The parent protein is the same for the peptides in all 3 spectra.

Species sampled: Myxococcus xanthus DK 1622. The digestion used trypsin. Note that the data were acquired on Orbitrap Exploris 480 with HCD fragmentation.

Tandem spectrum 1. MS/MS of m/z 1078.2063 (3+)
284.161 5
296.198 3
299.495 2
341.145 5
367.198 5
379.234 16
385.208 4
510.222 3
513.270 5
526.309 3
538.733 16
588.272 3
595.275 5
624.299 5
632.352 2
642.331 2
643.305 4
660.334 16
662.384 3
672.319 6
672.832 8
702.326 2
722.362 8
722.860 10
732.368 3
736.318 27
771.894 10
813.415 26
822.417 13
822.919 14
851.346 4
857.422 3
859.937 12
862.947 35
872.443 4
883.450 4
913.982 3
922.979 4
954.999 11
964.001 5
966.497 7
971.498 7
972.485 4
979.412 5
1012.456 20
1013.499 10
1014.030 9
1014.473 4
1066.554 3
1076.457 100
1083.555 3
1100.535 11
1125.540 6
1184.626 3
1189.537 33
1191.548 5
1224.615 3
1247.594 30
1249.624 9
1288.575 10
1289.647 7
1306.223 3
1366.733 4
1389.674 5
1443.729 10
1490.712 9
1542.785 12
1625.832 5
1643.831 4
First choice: IGVDQFPDVEFPVVTVTTVLPGADPESM(ox)EK
Assignment confidence: 99%
Peaks accounted for: [(1076.457, "y10"), (1189.537, "y11"), (1247.594, "b11"), (736.318, "y6"), (1012.456, "y10-CH4SO"), (660.334, "b6"), (538.733, "y10^2"), (1542.785, "b14"), (1100.535, "b10"), (1443.729, "b13"), (1490.712, "y14"), (971.498, "b9"), (672.319, "y6-CH4SO"), (1125.540, "y11-CH4SO"), (595.275, "y11^2"), (979.412, "y9"), (1625.832, "b15-H2O"), (341.145, "int. PGAD"), (513.270, "b5"), (367.198, "b4-H2O"), (1389.674, "y13"), (851.346, "y7"), (1643.831, "b15"), (643.305, "b6-NH3"), (385.208, "b4"), (510.222, "y4"), (296.198, "int. PVV"), (1224.615, "y12-CH4SO"), (642.331, "b6-H2O")]

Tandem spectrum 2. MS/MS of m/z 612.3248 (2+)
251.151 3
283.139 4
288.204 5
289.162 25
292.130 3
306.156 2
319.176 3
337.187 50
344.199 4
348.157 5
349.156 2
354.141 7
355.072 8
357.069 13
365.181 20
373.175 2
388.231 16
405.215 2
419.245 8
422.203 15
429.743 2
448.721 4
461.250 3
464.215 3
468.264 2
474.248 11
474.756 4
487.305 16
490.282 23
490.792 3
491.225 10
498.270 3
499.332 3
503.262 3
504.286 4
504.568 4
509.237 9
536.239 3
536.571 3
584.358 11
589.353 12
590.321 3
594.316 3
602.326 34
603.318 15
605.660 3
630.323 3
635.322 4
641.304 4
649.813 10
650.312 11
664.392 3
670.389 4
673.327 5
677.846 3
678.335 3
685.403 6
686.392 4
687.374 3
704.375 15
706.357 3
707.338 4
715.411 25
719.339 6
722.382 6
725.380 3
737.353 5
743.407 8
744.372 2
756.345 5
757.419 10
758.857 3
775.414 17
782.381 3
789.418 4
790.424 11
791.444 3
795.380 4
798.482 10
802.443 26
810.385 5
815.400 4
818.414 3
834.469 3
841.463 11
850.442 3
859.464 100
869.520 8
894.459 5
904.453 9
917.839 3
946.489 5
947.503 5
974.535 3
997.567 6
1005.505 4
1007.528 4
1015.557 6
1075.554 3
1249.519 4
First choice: (pyro)-QPGVGSIDVVGGR
Assignment confidence: 99%
Peaks accounted for: [(859.464, "y9"), (337.187, "a4"), (602.326, "y6"), (802.443, "y8"), (715.411, "y7"), (289.162, "y3"), (365.181, "b4"), (487.305, "y5"), (388.231, "y4"), (422.203, "b5"), (603.318, "precursor-H2O^2"), (841.463, "y9-H2O"), (491.225, "b6-H2O"), (509.237, "b6"), (719.339, "b8-H2O"), (1015.557, "y11"), (348.157, "b4-NH3"), (737.353, "b8"), (818.414, "b9-H2O")]
Probable second peptide in the scan: TSTGFGPGGATEADVALMR [z=3] - y3 419.245, y4 490.282, y5 589.353, y6 704.375, y7 775.414, y8 904.453, y9 1005.505

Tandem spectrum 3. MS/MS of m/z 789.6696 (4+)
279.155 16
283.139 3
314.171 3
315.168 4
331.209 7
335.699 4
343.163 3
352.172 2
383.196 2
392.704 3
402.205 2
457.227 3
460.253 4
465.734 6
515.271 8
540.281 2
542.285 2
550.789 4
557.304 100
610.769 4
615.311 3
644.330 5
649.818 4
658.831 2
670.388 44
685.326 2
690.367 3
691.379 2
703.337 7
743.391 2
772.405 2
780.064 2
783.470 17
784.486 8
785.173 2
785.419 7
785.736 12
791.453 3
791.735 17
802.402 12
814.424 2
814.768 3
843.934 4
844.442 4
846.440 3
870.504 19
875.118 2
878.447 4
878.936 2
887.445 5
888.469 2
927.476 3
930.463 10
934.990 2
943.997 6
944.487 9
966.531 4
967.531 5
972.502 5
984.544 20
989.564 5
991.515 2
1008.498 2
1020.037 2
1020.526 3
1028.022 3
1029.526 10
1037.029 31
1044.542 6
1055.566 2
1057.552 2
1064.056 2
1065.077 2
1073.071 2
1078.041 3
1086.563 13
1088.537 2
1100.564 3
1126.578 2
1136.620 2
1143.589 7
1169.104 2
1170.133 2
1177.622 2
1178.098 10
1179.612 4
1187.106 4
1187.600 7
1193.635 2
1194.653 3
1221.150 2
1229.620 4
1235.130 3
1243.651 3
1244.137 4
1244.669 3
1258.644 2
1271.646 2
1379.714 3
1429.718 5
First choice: KQSGSNTVQVAESIKESLGEVNSLLPEGVR
Assignment confidence: 99%
Peaks accounted for: [(557.304, "y5"), (670.388, "y6"), (1037.029, "b20^2"), (984.544, "y9"), (870.504, "y8"), (783.470, "y7"), (791.735, "b23^3"), (279.155, "y5^2"), (1086.563, "b21^2"), (802.402, "b8"), (1178.098, "b23-H2O^2"), (930.463, "b9"), (1029.526, "b10"), (515.271, "b10^2"), (703.337, "b7"), (1143.589, "b22^2"), (785.419, "y22^3"), (331.209, "y3"), (1187.600, "b23^2 iso1"), (943.997, "b18^2"), (465.734, "b9^2"), (887.445, "b17^2"), (1429.718, "b14"), (967.531, "y9-NH3"), (972.502, "b19^2"), (315.168, "int. NTV"), (878.447, "b17-H2O^2"), (1229.620, "b12"), (844.442, "b16^2 iso1"), (335.699, "y6^2"), (966.531, "y9-H2O"), (1187.106, "b23^2"), (843.934, "b16^2"), (649.818, "b13-H2O^2"), (550.789, "b11^2"), (460.253, "y4"), (392.704, "b8-H2O^2"), (1243.651, "b24^2"), (1235.130, "b24-NH3^2"), (343.163, "b7-H2O^2"), (1028.022, "b20-H2O^2"), (457.227, "b9-NH3^2"), (1194.653, "y11-H2O"), (1100.564, "b11"), (1078.041, "b21-NH3^2"), (615.311, "b12^2"), (1169.104, "y22-NH3^2"), (1177.622, "y22^2"), (352.172, "b7^2"), (934.990, "b18-H2O^2"), (1064.056, "y20^2"), (658.831, "b13^2"), (540.281, "y5-NH3"), (785.173, "precursor-H2O^4"), (542.285, "b11-NH3^2"), (1055.566, "y20-NH3^2"), (685.326, "b7-H2O"), (878.936, "b17-NH3^2"), (383.196, "b4-H2O"), (1020.037, "y19-NH3^2")]

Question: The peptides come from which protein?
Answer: RND transporter, hydrophobe/amphiphile efflux-1 (HAE1) family (MXAN_2967, Q1D847).

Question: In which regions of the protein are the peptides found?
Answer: IGVDQFPDVEFPVVTVTTVLPGADPESMEK (30-59), QPGVGSIDVVGGR (165-177), KQSGSNTVQVAESIKESLGEVNSLLPEGVR (283-312).

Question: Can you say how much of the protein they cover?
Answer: Covered residues: 73/1046 (7%).